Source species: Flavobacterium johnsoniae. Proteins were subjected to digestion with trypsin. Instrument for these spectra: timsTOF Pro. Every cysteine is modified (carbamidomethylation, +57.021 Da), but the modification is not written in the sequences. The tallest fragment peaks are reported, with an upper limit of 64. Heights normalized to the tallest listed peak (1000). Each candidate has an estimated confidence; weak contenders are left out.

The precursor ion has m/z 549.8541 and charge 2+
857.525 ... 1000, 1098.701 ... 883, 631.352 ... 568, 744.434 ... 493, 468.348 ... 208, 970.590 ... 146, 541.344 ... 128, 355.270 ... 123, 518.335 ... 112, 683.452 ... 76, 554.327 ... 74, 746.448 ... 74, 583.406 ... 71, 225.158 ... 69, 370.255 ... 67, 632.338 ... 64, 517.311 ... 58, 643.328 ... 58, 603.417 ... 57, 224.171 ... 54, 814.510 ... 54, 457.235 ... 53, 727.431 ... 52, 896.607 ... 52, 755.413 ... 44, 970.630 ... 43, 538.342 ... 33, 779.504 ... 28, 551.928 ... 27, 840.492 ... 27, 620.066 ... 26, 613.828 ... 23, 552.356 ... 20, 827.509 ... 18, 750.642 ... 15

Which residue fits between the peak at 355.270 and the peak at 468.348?
It works out to 113.078, which fits leucine or isoleucine (L/I) (residue mass 113.084).

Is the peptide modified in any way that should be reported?
No.

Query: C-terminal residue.
R = arginine.

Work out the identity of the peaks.
857.525 [y7]; 1098.701 [parent]; 631.352 [y5]; 744.434 [y6]; 468.348 [b4]; 970.590 [y8]; 541.344 [parent-NH3++]; 355.270 [b3]; 683.452 [b6]; 225.158 [b2-NH3]; 517.311 [y4]; 779.504 [b7-NH3]; 840.492 [y7-NH3]

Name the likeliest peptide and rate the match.
KIIINTIQR - 99%

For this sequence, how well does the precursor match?
The calculated m/z equals 549.8533; accordingly, the error equals +1.4 ppm.

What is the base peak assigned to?
m/z 857.525 = y7; the last 7 residues (IINTIQR), charge 1+.

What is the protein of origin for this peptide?
Ribonuclease Y (rny, A5FNQ7), residues 191 to 199.